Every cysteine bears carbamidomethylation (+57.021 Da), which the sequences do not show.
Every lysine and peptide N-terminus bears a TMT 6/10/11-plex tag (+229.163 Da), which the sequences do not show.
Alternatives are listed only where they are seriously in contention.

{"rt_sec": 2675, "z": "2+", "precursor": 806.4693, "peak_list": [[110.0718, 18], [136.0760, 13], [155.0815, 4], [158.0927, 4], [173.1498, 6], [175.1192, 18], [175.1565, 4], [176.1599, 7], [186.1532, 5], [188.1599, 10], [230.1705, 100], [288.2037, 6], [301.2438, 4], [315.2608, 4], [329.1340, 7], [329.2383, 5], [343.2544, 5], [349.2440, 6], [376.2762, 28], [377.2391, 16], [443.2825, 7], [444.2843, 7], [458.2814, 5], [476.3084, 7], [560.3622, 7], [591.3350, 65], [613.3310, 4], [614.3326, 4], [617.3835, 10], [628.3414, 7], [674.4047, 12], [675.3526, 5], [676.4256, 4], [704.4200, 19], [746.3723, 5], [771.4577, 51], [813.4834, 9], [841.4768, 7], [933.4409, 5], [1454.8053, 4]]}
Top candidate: FVDLHPGGPSK
Confidence in the match: high, 99%
Formula: C69[13C]8H120N16[15N]2O19
Monoisotopic mass: 1610.9186 Da
Precursor error: +3.4 ppm
Share of listed intensity explained: 71%
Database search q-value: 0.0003
Observed mass: 1610.924 Da
Stretches of unproven order: P9-S10
Fragment annotation: 110.0718 [immonium H], 155.0815 [int PG], 230.1705 [whole tag], 349.2440 [a1], 376.2762 [y1], 377.2391 [b1], 476.3084 [b2], 560.3622 [y3], 591.3350 [b3], 617.3835 [y4], 674.4047 [y5], 676.4256 [a4], 704.4200 [b4], 771.4577 [y6], 813.4834 [a5], 841.4768 [b5]

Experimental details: In terms of species, the sample is from Mus musculus. Gastrocnemius or tibialis anterior lysed in SDC, trypsin digested, TMT 10-plex labeled, high-pH fractionated into 12 fractions; nanoLC (EASY-nLC 1000, C18, 90 min gradient) on Q Exactive HF, HCD. Conditions of this sample: material: skeletal muscle. Proteins were cut into peptides with trypsin. Mass spectrometer: Q Exactive HF.